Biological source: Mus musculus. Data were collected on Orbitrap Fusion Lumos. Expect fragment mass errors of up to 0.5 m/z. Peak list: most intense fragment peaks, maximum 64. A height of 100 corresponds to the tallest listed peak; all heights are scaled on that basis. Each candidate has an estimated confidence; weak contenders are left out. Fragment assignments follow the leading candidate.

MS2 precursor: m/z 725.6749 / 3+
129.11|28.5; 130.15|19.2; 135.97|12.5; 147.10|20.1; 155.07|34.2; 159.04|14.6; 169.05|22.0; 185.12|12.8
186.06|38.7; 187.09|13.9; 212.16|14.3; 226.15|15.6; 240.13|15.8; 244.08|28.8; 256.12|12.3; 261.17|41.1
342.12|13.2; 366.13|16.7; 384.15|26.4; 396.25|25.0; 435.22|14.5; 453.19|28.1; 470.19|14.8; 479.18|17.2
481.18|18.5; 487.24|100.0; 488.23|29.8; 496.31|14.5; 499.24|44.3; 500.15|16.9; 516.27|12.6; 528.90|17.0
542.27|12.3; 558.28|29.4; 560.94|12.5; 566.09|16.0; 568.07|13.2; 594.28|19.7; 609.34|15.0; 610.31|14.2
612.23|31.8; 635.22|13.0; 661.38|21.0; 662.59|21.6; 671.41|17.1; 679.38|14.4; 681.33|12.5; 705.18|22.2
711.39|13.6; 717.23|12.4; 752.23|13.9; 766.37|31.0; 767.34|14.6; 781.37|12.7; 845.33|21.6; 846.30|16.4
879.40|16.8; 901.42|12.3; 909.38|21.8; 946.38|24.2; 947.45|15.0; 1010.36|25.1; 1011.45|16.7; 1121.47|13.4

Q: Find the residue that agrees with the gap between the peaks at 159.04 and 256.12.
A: Difference 97.08, in line with proline (P) (residue mass 97.05).

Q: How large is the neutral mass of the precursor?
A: The calculation (m/z − 1.00728) × 3 returns 2174.003 Da.

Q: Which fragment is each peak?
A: 147.10 -> y1 +K, 261.17 -> y2 +N, 487.24 -> y4 +PE, 558.28 -> y5 +A, 705.18 -> y6 +M(ox), 909.38 -> y8 +GM(ox), 1010.36 -> y9 +T, 159.04 -> b2 +AS, 256.12 -> b3 +P, 542.27 -> b6 +GTQ, 662.59 -> b14++, 845.33 -> b17++ +M(ox)M(ox)A, 129.11 -> y1-H2O, 470.19 -> y4-NH3, 1121.47 -> y10-NH3, 244.08 -> y2-NH3 or y4++, 488.23 -> y4 iso1, 1011.45 -> y9 iso1

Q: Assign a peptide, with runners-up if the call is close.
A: {"ASPGTQDLPGIQTGM(ox)M(ox)APENK": "99%"}